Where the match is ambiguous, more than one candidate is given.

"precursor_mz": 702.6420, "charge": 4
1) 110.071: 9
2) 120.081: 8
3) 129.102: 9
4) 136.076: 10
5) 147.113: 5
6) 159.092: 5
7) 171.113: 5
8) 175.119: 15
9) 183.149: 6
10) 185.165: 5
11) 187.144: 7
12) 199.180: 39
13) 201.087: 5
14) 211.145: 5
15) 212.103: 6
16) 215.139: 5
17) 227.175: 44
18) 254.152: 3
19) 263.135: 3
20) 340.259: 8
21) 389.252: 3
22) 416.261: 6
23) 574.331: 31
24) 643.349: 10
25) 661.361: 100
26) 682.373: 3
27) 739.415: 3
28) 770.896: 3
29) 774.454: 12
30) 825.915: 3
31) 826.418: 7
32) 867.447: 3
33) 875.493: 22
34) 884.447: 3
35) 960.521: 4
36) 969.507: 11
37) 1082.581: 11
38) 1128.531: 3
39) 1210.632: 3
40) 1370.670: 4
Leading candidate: LLLGTDSPIIAQGHAFGIQTLSGTGALR
Assignment confidence: strong, 90%
Other candidates: none found
Molecular formula: C125H207N35O38 | Precursor error: +1.7 ppm | Explained intensity: 72% | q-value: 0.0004 | Protein's organism: Apis mellifera | Residues whose order the peaks leave open: G4-Q19, T20-L21, G23-T24, G25-L27
Marked peaks: 661.361 -> y7; 227.175 -> b2; 199.180 -> a2; 574.331 -> y6; 875.493 -> y9; 175.119 -> y1; 643.349 -> y7-H2O; 110.071 -> immonium H; 120.081 -> immonium F; 340.259 -> b3; 187.144 -> int(TL-CO); 416.261 -> y4; 183.149 -> int(PI-CO); 215.139 -> int(TL); 211.145 -> int(PI); 171.113 -> int(LG); 682.373 -> b7-H2O

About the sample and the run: The sample material stems from Apis mellifera. Nurse bee antennae homogenized in liquid nitrogen, urea/thiourea/CHAPS lysis, trypsin digestion, high pH reversed-phase fractionation into 7 fractions; nano-LC-MS/MS on Q Exactive HF with EASY-nLC 1200; label-free quantification in PEAKS. The enzyme used for digestion was trypsin.